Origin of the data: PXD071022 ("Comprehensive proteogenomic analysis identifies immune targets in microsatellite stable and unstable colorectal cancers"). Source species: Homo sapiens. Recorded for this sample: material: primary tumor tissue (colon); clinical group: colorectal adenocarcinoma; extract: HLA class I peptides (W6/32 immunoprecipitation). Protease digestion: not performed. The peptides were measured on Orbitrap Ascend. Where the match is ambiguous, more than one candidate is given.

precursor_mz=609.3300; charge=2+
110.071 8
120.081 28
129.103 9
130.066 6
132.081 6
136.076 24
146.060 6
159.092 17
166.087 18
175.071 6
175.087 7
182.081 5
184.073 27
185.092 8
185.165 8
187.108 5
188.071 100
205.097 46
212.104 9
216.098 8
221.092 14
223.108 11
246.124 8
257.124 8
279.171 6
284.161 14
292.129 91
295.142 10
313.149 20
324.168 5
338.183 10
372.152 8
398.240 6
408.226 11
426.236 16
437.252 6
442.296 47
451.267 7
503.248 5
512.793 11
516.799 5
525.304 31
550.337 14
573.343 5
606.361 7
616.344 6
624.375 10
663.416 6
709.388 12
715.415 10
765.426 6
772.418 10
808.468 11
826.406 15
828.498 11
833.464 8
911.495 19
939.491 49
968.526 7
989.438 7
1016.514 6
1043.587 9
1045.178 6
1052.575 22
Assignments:
| m/z | ion |
|---|---|
| 166.09 | y1 +F |
| 279.17 | y2 +L |
| 616.34 | y5 +SHL |
| 715.42 | y6 +V |
| 828.50 | y7 +L |
| 1043.59 | y9 +SQ |
| 175.07 | b2 +SS |
| 503.25 | b5 +SQL |
| 826.41 | b8 +VSH |
| 939.49 | b9 +L |
| 1052.58 | b10 +L |
| 372.15 | b4-H2O |
| 911.50 | a9 |
| 324.17 | int VSH |
| 338.18 | int SHL |
| 437.25 | int LVSH |
| 451.27 | int SHLL |
| 110.07 | imm H |
| 120.08 | imm F |
Interpretation: SSSQLVSHLLF (secure, 99%)
Formula: C55H88N14O17
Monoisotopic mass: 1216.6452 Da
Precursor mass error: +0.2 ppm
Explained intensity: 26%
Bond coverage: 7 of 10
Source protein: Zinc finger FYVE domain-containing protein 26 (ZFYVE26, Q68DK2)
Residues: 1191-1201
Species: Homo sapiens
Order not shown by the fragments: S3-Q4, S7-H8